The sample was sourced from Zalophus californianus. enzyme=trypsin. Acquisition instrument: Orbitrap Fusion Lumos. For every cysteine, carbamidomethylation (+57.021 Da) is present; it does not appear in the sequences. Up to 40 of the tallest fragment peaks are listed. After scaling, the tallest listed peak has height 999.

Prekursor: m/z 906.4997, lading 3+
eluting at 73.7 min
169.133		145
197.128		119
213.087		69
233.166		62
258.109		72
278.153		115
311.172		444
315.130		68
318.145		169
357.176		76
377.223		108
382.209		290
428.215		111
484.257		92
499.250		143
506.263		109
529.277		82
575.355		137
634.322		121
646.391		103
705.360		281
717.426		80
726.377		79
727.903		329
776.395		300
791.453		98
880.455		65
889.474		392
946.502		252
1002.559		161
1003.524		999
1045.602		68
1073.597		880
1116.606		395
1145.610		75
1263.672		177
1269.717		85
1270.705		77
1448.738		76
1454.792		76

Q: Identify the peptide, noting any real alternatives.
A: KLAYVAAGDLAPVNAFIGGLAAQEVMK - very strong

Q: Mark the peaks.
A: 1003.524 [y10]; 1073.597 [b11]; 311.172 [internal-PVN]; 1116.606 [y11]; 889.474 [b9]; 727.903 [b15(2+)]; 776.395 [y7]; 382.209 [internal-APVN]; 705.360 [y6]; 946.502 [y9]; 1263.672 [y12]; 1002.559 [b10]; 169.133 [internal-PV-CO]; 575.355 [b5]; 634.322 [y5]; 197.128 [internal-PV]; 278.153 [y2]; 428.215 [internal-AQEV]; 506.263 [y4]; 377.223 [y3]; 646.391 [b6]; 1269.717 [b13]; 529.277 [internal-PVNAF]; 717.426 [b7]; 357.176 [internal-QEV]; 1454.792 [b15]; 258.109 [internal-QE]; 315.130 [internal-AAGD]; 1045.602 [a11]

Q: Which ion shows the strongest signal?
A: m/z 1003.524 represents y10, namely the last 10 residues (GGLAAQEVMK), charge 1+.